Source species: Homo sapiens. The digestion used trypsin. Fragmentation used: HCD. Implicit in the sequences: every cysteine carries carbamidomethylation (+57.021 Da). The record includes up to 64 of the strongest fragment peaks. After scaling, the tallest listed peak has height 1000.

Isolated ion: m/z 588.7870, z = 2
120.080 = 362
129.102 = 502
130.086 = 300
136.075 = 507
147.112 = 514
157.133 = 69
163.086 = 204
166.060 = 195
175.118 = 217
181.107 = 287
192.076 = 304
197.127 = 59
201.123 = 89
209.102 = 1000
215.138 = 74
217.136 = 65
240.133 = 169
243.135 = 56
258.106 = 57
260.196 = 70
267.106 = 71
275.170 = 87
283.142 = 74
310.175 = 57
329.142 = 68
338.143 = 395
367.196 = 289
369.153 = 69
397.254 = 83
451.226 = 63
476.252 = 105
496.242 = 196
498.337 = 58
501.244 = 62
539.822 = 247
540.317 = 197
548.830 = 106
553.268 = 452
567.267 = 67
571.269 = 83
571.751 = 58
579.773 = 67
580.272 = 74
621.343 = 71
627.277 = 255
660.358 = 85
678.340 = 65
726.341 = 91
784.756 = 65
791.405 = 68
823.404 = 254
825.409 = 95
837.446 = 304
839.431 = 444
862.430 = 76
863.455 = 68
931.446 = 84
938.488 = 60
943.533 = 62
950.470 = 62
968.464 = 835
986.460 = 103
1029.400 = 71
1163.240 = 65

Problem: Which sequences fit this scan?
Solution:
* AHQ[Deamidated]LVMEGYK, firm, 99%

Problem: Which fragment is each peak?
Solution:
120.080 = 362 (?)
129.102 = 502 (y1-H2O)
130.086 = 300 (y1-NH3)
136.075 = 507 (imm Y)
147.112 = 514 (y1)
157.133 = 69 (?)
163.086 = 204 (?)
166.060 = 195 (?)
175.118 = 217 (?)
181.107 = 287 (a2)
192.076 = 304 (?)
197.127 = 59 (?)
201.123 = 89 (?)
209.102 = 1000 (b2)
215.138 = 74 (?)
217.136 = 65 (?)
240.133 = 169 (?)
243.135 = 56 (?)
258.106 = 57 (?)
260.196 = 70 (?)
267.106 = 71 (int(HQ[Deamidated]))
275.170 = 87 (?)
283.142 = 74 (?)
310.175 = 57 (y2)
329.142 = 68 (?)
338.143 = 395 (b3)
367.196 = 289 (y3)
369.153 = 69 (?)
397.254 = 83 (?)
451.226 = 63 (b4)
476.252 = 105 (?)
496.242 = 196 (y4)
498.337 = 58 (?)
501.244 = 62 (?)
539.822 = 247 (?)
540.317 = 197 (?)
548.830 = 106 (?)
553.268 = 452 (y9++)
567.267 = 67 (?)
571.269 = 83 (?)
571.751 = 58 (?)
579.773 = 67 (precursor-H2O++)
580.272 = 74 (precursor-NH3++)
621.343 = 71 (?)
627.277 = 255 (y5)
660.358 = 85 (?)
678.340 = 65 (?)
726.341 = 91 (y6)
784.756 = 65 (?)
791.405 = 68 (?)
823.404 = 254 (?)
825.409 = 95 (?)
837.446 = 304 (?)
839.431 = 444 (y7)
862.430 = 76 (?)
863.455 = 68 (?)
931.446 = 84 (?)
938.488 = 60 (?)
943.533 = 62 (?)
950.470 = 62 (y8-H2O)
968.464 = 835 (y8)
986.460 = 103 (?)
1029.400 = 71 (?)
1163.240 = 65 (?)